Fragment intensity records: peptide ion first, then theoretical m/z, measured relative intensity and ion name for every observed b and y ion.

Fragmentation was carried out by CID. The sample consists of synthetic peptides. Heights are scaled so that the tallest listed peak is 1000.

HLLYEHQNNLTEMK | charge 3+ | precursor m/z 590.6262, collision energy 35
816.906/1000 = y13 2+
746.863/936 = b12 2+
251.150/421 = b2
278.153/353 = y2
631.817/339 = b10 2+
849.413/326 = y7
557.769/304 = y9 2+
461.233/292 = b7 2+
703.822/269 = y11 2+
656.340/238 = b5
397.203/228 = b6 2+
977.472/197 = y8
793.399/190 = b6
508.244/158 = y4
575.275/151 = b9 2+
682.341/143 = b11 2+
518.254/133 = b8 2+
812.383/131 = b13 2+
735.371/107 = y6
622.290/84 = y10 2+
527.298/83 = b4
489.240/83 = y8 2+
621.328/71 = y5
364.234/40 = b3
1114.531/39 = y9
407.196/37 = y3
1243.574/32 = y10
921.458/25 = b7
425.210/20 = y7 2+
1035.501/17 = b8
1262.628/11 = b10
311.167/7 = y5 2+
1149.544/7 = b9
204.102/4 = y3 2+
1363.675/4 = b11
1492.718/3 = b12
1406.637/2 = y11

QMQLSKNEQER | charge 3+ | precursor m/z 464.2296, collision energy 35
445.720/1000 = y7 2+
502.262/506 = y8 2+
402.204/341 = y6 2+
566.291/312 = y9 2+
432.220/99 = y3
675.306/64 = y5
304.162/52 = y2
338.156/46 = y5 2+
631.812/45 = y10 2+
260.106/42 = b2
561.263/38 = y4
480.234/20 = b8 2+
175.119/13 = y1
588.281/13 = b5
716.376/12 = b6
415.713/10 = b7 2+
281.135/9 = y4 2+
544.264/9 = b9 2+
388.165/8 = b3
501.249/8 = b4
608.785/8 = b10 2+
358.692/3 = b6 2+
830.419/2 = b7
803.401/1 = y6
1003.517/1 = y8

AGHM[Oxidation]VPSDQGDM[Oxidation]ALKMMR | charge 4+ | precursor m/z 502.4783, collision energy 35
534.754/1000 = y9 2+
448.729/574 = y7 2+
656.296/510 = y11 2+
470.203/509 = b9 2+
598.783/454 = y10 2+
699.812/419 = y12 2+
512.229/362 = b5
406.174/328 = b8 2+
437.867/234 = y11 3+
748.339/233 = y13 2+
696.313/190 = b7
348.660/186 = b7 2+
399.524/174 = y10 3+
305.144/136 = b6 2+
581.263/125 = y15 3+
413.160/113 = b4
532.251/113 = y14 3+
896.451/101 = y7
609.281/99 = b6
375.212/84 = y6 2+
339.693/83 = y5 2+
524.238/77 = b15 3+
299.489/76 = y7 3+
556.227/73 = b11 2+
175.119/72 = y1
283.151/69 = y4 2+
749.416/69 = y6
356.838/65 = y9 3+
665.264/60 = b13 2+
256.618/59 = b5 2+
629.745/52 = b12 2+
678.379/51 = y5
565.295/45 = y4
266.125/36 = b3
306.159/36 = y2
811.340/34 = b8
219.104/30 = y3 2+
721.806/27 = b14 2+
611.598/20 = b17 3+
785.853/20 = b15 2+
250.477/19 = y6 3+
189.103/16 = y4 3+
797.873/13 = y14 2+
871.391/12 = y15 2+
207.084/8 = b4 2+
506.243/5 = y8 2+
996.420/3 = b10
968.431/3 = y17 2+
851.373/2 = b16 2+
1311.585/2 = y11
1111.447/1 = b11

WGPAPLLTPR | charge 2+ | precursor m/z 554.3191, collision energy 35
432.769/1000 = y8 2+
696.440/921 = y6
348.724/317 = y6 2+
412.198/260 = b4
864.530/206 = y8
384.242/173 = y7 2+
373.219/124 = y3
921.552/99 = y9
272.172/90 = y2
735.419/83 = b7
461.279/78 = y9 2+
767.477/77 = y7
486.303/65 = y4
244.108/53 = b2
341.161/43 = b3
836.466/31 = b8
599.388/27 = y5
622.335/26 = b6
509.251/12 = b5
175.119/7 = y1
933.519/2 = b9
300.197/1 = y5 2+

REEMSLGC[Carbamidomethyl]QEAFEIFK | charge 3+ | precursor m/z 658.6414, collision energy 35
610.755/1000 = b10 2+
840.871/890 = b14 2+
754.413/665 = y6
646.274/618 = b11 2+
914.406/605 = b15 2+
614.787/510 = y10 2+
683.376/464 = y5
546.234/418 = b4
883.456/417 = y7
746.350/402 = b6
784.329/378 = b13 2+
719.808/351 = b12 2+
536.308/328 = y4
586.276/320 = y9 2+
803.372/249 = b7
294.181/223 = y2
1011.515/213 = y8
482.205/194 = b8 2+
633.266/193 = b5
506.261/178 = y8 2+
407.265/151 = y3
963.402/142 = b8
402.189/138 = b7 2+
671.329/85 = y11 2+
714.845/82 = y12 2+
1228.567/66 = y10
415.194/62 = b3
1091.461/59 = b9
1171.545/52 = y9
286.151/47 = b2
342.192/36 = y5 2+
909.408/35 = y15 2+
442.232/34 = y7 2+
373.679/26 = b6 2+
317.137/13 = b5 2+
1220.503/13 = b10
208.100/5 = b3 2+
1567.652/4 = b13
204.136/3 = y3 2+

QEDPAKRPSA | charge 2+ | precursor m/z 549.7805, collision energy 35
541.225/1000 = b5
363.716/129 = y7 2+
726.426/80 = y7
421.230/56 = y8 2+
430.241/25 = y4
505.257/25 = b9 2+
470.188/23 = b4
841.453/19 = y8
373.135/15 = b3
274.140/13 = y3
825.421/7 = b7
485.751/5 = y9 2+
413.214/4 = b7 2+
970.495/3 = y9

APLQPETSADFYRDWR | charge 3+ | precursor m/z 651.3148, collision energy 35
771.852/1000 = y12 2+
796.373/777 = b14 2+
361.198/422 = y2
892.424/168 = y14 2+
835.882/123 = y13 2+
410.240/104 = b4
471.733/54 = y6 2+
1010.479/25 = b10
282.181/20 = b3
723.326/18 = y11 2+
658.805/18 = y10 2+
942.458/18 = y6
636.335/16 = b6
940.950/13 = y15 2+
564.765/10 = y8 2+
608.281/7 = y9 2+
632.326/5 = y4
895.452/4 = b9
507.293/2 = b5
737.383/2 = b7
824.415/2 = b8
889.413/2 = b15 2+
529.246/2 = y7 2+
476.225/2 = y3
738.859/2 = b13 2+
1157.547/2 = b11
398.198/1 = y5 2+
795.390/1 = y5
1057.485/1 = y7
1128.522/1 = y8
316.667/1 = y4 2+
1320.611/1 = b12
1215.554/1 = y9

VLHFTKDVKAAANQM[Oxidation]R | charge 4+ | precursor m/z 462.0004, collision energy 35
502.769/1000 = y9 2+
582.642/805 = y15 3+
641.369/739 = b12 2+
450.213/704 = y3
450.238/704 = y12 3+
560.282/597 = y10 2+
322.154/398 = y2
363.719/345 = b6 2+
499.261/345 = y13 3+
213.160/322 = b2
421.232/287 = b7 2+
698.391/248 = b13 2+
350.219/247 = b3
564.256/225 = y4
748.388/214 = y13 2+
605.851/174 = b11 2+
570.332/167 = b10 2+
508.616/161 = b14 3+
470.766/153 = b8 2+
635.293/144 = y5
674.854/141 = y12 2+
427.915/139 = b12 3+
497.287/132 = b4
598.335/125 = b5
777.367/121 = y7
225.610/97 = y3 2+
380.557/93 = b10 3+
416.556/87 = y11 3+
282.632/85 = y4 2+
706.330/84 = y6
624.330/72 = y11 2+
175.119/68 = y1
465.930/58 = b13 3+
557.628/56 = b15 3+
726.430/55 = b6
841.457/44 = b7
356.878/41 = b9 3+
762.420/39 = b14 2+
940.525/32 = b8
318.150/27 = y5 2+
299.671/24 = b5 2+
373.857/22 = y10 3+
335.515/19 = y9 3+
353.669/17 = y6 2+
314.180/11 = b8 3+
249.147/4 = b4 2+
816.917/4 = y14 2+
161.581/4 = y2 2+
281.157/3 = b7 3+
905.462/3 = y8
1210.694/1 = b11
1068.620/1 = b9

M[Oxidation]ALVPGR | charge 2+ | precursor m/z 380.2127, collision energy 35
329.193/1000 = y3
428.262/871 = y4
541.346/680 = y5
332.164/625 = b3
431.232/440 = b4
219.080/376 = b2
612.383/64 = y6
232.140/14 = y2
175.119/10 = y1
528.285/7 = b5
271.176/7 = y5 2+
214.634/3 = y4 2+
585.307/2 = b6

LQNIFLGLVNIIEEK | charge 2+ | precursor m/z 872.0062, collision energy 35
1014.583/1000 = y9
1274.735/564 = y11
1127.667/381 = y10
745.409/346 = y6
729.429/308 = b6
844.477/306 = y7
786.451/256 = b7
1501.862/208 = y13
1338.814/178 = b12
405.198/157 = y3
998.603/150 = b9
957.562/128 = y8
469.277/118 = b4
356.193/116 = b3
1467.857/102 = b13
899.535/99 = b8
616.345/98 = b5
518.282/82 = y4
1225.730/76 = b11
1387.820/60 = y12
815.464/58 = y14 2+
631.366/57 = y5
1596.900/46 = b14
1112.646/30 = b10
694.413/27 = y12 2+
751.435/20 = y13 2+
564.337/19 = y10 2+
479.284/11 = y8 2+
637.871/11 = y11 2+

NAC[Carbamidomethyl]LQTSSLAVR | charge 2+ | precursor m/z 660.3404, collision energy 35
861.479/1000 = y8
733.420/906 = y7
974.563/616 = y9
567.800/566 = y10 2+
632.373/540 = y6
346.118/485 = b3
862.372/450 = b8
975.456/399 = b9
345.224/362 = y3
545.341/351 = y5
459.202/329 = b4
1134.594/287 = y10
587.261/277 = b5
1145.562/230 = b11
274.187/215 = y2
458.309/193 = y4
688.308/186 = b6
1046.494/134 = b10
775.340/104 = b7
431.243/43 = y8 2+
487.785/12 = y9 2+
186.087/6 = b2
367.214/5 = y7 2+
316.690/3 = y6 2+
1205.631/1 = y11